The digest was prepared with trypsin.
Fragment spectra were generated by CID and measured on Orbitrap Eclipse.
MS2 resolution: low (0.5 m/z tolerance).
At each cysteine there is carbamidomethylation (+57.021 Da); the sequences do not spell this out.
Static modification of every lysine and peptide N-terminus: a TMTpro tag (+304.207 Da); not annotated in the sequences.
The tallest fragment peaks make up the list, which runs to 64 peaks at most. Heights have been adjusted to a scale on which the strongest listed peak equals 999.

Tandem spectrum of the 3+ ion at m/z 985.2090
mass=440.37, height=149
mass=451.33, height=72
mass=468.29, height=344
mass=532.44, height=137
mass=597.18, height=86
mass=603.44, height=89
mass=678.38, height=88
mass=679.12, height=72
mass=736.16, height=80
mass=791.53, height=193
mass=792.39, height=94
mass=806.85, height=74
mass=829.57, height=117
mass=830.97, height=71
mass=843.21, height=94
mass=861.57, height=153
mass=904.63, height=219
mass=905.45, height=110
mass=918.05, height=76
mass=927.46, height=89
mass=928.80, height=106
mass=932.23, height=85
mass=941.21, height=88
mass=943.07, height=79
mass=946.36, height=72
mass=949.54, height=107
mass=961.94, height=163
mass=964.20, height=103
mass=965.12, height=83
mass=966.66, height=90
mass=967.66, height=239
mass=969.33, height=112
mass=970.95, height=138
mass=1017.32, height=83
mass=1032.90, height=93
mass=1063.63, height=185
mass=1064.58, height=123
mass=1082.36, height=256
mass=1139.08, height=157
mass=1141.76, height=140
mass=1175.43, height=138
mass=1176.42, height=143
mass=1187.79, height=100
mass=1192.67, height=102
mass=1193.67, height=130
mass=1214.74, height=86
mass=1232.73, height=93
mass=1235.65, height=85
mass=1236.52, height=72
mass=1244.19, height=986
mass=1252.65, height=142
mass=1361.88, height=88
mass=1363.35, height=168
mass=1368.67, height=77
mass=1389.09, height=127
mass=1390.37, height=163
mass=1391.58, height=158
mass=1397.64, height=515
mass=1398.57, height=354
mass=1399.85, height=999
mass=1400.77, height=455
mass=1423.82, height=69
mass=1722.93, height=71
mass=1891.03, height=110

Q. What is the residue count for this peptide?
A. 20 residues.

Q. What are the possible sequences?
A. YPLLLQSIGQNTEEPTEREK
Estimated confidence: 99%

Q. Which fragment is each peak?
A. 440.37 (a1), 451.33 (y1), 468.29 (b1), 532.44 (y6^2), 597.18 (y7^2), 678.38 (b3), 791.53 (b4), 792.39 (b4 isotope), 829.57 (y19^3), 861.57 (y12^2), 904.63 (b5), 905.45 (b5 isotope), 918.05 (y13^2), 946.36 (b14^2), 949.54 (y5-NH3), 961.94 (y14^2), 966.66 (y5), 1032.90 (b6), 1063.63 (y6), 1064.58 (y6 isotope), 1082.36 (y16^2), 1139.08 (y17^2), 1187.79 (b18^2), 1192.67 (y7), 1214.74 (b8-H2O), 1232.73 (b8), 1252.65 (b19^2), 1399.85 (b10-H2O), 1400.77 (b10-H2O isotope), 1891.03 (b14)